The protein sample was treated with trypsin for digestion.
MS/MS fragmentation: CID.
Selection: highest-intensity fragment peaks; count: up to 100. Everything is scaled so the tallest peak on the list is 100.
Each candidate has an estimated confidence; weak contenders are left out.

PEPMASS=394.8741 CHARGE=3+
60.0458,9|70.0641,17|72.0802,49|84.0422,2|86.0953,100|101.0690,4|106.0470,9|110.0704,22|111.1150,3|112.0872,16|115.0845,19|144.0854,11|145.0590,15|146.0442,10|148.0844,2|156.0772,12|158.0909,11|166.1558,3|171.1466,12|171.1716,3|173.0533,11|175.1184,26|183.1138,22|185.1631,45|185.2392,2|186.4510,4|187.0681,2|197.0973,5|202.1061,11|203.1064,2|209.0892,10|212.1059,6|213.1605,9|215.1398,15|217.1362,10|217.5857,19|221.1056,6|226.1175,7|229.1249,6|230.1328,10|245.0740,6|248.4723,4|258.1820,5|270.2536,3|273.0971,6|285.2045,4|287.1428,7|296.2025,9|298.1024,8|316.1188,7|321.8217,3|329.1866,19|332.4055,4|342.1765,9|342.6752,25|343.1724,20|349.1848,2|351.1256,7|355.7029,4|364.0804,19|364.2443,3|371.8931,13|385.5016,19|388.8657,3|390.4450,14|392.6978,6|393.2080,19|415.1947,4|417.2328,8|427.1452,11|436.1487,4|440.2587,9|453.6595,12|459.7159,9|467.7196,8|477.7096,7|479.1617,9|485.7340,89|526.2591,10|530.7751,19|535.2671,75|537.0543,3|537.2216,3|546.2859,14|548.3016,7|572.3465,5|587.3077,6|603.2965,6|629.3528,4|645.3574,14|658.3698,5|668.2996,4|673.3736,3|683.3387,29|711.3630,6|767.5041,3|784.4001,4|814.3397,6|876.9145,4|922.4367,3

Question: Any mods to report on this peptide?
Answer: No.

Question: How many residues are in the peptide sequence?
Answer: Peptide length = 10 residues.

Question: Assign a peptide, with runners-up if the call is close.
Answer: LVGETHELER (prob. 99%)

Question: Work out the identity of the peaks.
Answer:
86.0953 → imm(L/I)
485.7340 → y8^2
535.2671 → y9^2
72.0802 → imm(V)
185.1631 → a2
683.3387 → y5
175.1184 → y1
110.0704 → imm(H)
112.0872 → imm(R-17)
546.2859 → y4
158.0909 → y1-17
526.2591 → y9-18^2
342.1765 → y5^2
213.1605 → b2
392.6978 → y6^2
784.4001 → y6
388.8657 → p-18^3

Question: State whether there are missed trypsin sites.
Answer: Missed sites: 0.

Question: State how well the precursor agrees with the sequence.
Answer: The expected m/z is 394.8753, making the error -3.0 ppm.

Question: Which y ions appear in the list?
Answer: y1, y4, y5, y6, y8 and y9.

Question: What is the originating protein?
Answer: UPF0201 protein HFX_0137 (HFX_0137, I3R0W9), residues 42 to 51.